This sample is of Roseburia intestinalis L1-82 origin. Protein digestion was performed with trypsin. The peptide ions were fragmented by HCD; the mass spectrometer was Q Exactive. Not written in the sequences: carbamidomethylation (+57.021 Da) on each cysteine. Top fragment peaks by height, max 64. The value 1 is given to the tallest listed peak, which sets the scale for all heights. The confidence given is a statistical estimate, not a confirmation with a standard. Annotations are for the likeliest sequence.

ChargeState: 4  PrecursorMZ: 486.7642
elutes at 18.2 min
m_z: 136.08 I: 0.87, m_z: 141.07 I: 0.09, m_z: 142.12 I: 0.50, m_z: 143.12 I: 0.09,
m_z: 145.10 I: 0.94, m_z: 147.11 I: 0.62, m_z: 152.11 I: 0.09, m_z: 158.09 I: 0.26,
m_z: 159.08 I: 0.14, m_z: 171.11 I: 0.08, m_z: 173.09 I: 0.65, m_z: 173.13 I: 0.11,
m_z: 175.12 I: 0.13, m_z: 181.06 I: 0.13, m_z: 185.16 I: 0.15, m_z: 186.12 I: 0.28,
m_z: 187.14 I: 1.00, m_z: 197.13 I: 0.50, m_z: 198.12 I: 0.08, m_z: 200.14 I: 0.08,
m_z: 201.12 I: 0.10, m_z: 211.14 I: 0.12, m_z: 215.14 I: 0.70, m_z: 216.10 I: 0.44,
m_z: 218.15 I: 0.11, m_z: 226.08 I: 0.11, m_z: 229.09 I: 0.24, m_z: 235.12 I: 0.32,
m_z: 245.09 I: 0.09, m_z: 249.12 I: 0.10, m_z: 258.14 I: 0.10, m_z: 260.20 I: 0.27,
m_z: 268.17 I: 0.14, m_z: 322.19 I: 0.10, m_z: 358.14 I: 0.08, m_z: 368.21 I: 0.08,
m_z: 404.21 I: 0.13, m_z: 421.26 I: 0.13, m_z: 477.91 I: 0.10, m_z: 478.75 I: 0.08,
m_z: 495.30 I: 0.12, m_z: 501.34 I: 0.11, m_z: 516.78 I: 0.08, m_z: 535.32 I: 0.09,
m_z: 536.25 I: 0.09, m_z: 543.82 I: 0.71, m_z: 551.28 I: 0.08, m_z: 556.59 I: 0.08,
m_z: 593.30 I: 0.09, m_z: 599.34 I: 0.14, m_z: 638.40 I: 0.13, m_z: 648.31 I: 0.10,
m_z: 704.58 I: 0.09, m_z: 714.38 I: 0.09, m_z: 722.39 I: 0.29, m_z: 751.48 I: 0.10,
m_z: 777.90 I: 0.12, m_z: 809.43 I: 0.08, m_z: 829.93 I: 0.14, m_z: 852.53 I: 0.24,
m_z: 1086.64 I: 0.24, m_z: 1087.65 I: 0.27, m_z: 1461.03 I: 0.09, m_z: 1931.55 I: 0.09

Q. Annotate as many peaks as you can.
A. 147.11 (y1+ +K), 260.20 (y2+ +L), 187.14 (y3++ +L), 501.34 (y4+ +Q), 638.40 (y5+ +H), 751.48 (y6+ +L), 852.53 (y7+ +T), 495.30 (y8++ +H), 1086.64 (y9+ +P), 543.82 (y9++), 722.39 (y12++ +NNE), 829.93 (y14++ +SQ), 215.14 (b2+ +IT), 599.34 (y10-H2O++), 777.90 (y13-NH3++), 197.13 (b2-H2O+), 268.17 (b3-H2O+), 141.07 (int AS-H2O), 145.10 (int TA-CO), 159.08 (int AS), 173.09 (int TA), 216.10 (int SQ), 229.09 (int NN), 235.12 (int PH), 358.14 (int NNE), 1087.65 (y9+ isotope)

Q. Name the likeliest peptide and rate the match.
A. ITASQNNEPHTLHQLLK (very high)

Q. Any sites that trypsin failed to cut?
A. Missed sites: 0.

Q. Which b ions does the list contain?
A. b2.